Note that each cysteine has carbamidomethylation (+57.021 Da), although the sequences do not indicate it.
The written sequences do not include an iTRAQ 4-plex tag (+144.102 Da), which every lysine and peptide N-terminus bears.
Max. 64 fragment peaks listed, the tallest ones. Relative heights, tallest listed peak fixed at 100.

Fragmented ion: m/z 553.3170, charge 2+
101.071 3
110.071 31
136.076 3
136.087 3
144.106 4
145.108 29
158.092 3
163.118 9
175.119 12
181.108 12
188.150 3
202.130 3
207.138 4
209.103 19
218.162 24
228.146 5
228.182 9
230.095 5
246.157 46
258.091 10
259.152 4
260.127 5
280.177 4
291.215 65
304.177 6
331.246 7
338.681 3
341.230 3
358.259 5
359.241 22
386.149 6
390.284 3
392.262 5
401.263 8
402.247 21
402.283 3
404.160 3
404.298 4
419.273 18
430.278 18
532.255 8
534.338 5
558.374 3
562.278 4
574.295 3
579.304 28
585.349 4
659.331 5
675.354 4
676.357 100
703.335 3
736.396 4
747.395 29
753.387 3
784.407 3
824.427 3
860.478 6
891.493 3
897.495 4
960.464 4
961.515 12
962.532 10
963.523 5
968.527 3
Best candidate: TIAPCQK (0.99)
Mods: only the fixed ones | Molecular formula: C42[13C]6H84N12[15N]2O13S | Precursor error: -1.0 ppm | Matched intensity: 65% | Bonds covered: 6 of 6 | Species: Mus musculus
Identified fragments: y4+ 676.36, y1+ 291.22, b1+ 246.16, y5+ 747.40, whole tag 145.11, y3+ 579.30, a1+ 218.16, b2+ 359.24, y2-NH3+ 402.25, y2+ 419.27, b3+ 430.28, int PC 258.09, y2-H2O+ 401.26, a2+ 331.25, int PCQ 386.15, y6+ 860.48, int PC-CO 230.10, y4-NH3+ 659.33, y3-NH3+ 562.28, immonium Q 101.07, y4++ 338.68, a3+ 402.28, b2-H2O+ 341.23

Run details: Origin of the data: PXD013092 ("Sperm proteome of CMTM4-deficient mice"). Sample species: Mus musculus. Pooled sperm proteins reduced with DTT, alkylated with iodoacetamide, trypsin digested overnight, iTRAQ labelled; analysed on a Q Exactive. Sample conditions: material: sperm; itraq mix: Cmtm4 knockout and wild type. Protease for the digest: trypsin. The spectra were recorded on Q Exactive.